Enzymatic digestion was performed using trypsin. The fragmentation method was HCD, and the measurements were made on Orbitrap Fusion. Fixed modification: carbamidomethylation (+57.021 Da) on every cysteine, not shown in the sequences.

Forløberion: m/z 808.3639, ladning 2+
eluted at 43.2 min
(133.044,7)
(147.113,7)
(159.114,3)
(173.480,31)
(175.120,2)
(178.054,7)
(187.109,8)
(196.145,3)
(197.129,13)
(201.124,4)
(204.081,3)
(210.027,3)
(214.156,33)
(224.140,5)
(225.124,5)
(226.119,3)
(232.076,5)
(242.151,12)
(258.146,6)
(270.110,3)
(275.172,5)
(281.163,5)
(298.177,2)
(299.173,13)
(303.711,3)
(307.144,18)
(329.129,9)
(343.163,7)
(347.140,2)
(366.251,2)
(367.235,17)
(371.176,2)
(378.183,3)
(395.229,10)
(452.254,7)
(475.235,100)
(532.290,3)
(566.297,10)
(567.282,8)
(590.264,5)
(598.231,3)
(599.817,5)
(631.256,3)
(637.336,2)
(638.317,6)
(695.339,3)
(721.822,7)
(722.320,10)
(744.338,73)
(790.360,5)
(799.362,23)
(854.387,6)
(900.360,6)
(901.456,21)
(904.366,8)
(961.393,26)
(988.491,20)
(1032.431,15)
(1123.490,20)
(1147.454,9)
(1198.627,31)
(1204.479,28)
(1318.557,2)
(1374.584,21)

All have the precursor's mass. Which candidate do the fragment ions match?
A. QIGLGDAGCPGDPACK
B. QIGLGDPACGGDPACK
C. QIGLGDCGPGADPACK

(A)
b and y ions with a match: 14 for A, 12 for B and 12 for C.

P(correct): 0.99
Peak labels:
133.04	imm(C(cam))
147.11	y1
204.08	int AC-CO
214.16	a2
224.14	b2-H2O
225.12	b2-NH3
232.08	int AC
242.15	b2
270.11	int PGD
281.16	b3-H2O
299.17	b3
307.14	y2
329.13	int PAC
343.16	int GLGD
378.18	y3
395.23	b4-NH3
452.25	b5-NH3
475.24	y4
566.30	b6-H2O
567.28	b6-NH3
590.26	y5
598.23	int PGDPAC
637.34	b7-H2O
638.32	b7-NH3
695.34	b8-NH3
744.34	y7
799.36	precursor-H2O²⁺
854.39	b9-H2O
904.37	y8
961.39	y9
1032.43	y10
1123.49	b12-H2O
1147.45	y11
1204.48	y12
1374.58	y14